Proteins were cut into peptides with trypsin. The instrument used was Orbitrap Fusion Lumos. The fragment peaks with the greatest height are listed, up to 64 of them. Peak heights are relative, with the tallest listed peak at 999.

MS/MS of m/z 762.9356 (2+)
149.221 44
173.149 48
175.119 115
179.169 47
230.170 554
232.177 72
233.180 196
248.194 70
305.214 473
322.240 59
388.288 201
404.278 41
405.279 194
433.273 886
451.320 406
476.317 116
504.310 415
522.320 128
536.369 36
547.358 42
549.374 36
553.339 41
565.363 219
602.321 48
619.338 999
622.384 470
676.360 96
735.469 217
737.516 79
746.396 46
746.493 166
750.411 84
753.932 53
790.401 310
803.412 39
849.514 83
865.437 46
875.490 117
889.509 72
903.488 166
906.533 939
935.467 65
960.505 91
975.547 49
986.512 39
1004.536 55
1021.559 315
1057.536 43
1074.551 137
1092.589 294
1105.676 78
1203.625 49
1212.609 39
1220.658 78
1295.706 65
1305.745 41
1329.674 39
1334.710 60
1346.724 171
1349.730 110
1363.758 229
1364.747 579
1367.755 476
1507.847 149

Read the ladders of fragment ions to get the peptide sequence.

At charge 2+, a precursor m/z of 762.9356 gives a neutral mass of 1523.857 Da.

y series from the C-terminal end, starting value H2O + H+ (19.018):
y1 451.320: +432.302 = K(+304.21)
y2 565.363: +114.043 = N
y3 622.384: +57.021 = G
y4 735.469: +113.085 = L/I
y5 849.514: +114.045 = N
y6 906.533: +57.019 = G
y7 1021.559: +115.026 = maybe D
y8 1092.589: +71.030 = A
Difference between MH+ and the last y ion: 432.27 = Q with the terminal +304.21

Starting from a proton (1.007), the b series reads from the N-terminus:
b1 433.273: +432.266 = Q with the terminal +304.21
b2 504.310: +71.037 = A
b3 619.338: +115.028 = maybe D
b4 676.360: +57.022 = G
b5 790.401: +114.041 = N
b6 903.488: +113.087 = L/I
b7 960.505: +57.017 = G
b8 1074.551: +114.046 = N
From the last b ion to the whole peptide (MH+ - H2O): 432.30 = K(+304.21)

Sequence with mass gaps: [+304.2071]-QA<gap 115.028>GNLGNK[+304.2071]. Leu and Ile weigh the same, so both are written L.

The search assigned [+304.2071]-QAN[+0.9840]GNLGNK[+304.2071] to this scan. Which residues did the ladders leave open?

115.028 = N[+0.9840] (calculated 115.027)
The peptide's calculated mass is 1523.855 Da.

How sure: 99%
Fragment ions:
cleaved tag 305.214
a(1) 405.279
b(1) 433.273
y(1) 451.320
a(2) 476.317
b(2) 504.310
y(2) 565.363
b(3) 619.338
y(3) 622.384
b(4) 676.360
y(4) 735.469
parent-H2O 2+ 753.932
b(5) 790.401
y(5) 849.514
a(6) 875.490
y(6)-NH3 889.509
b(6) 903.488
y(6) 906.533
b(7) 960.505
y(7)-NH3 1004.536
y(7) 1021.559
b(8) 1074.551
y(8) 1092.589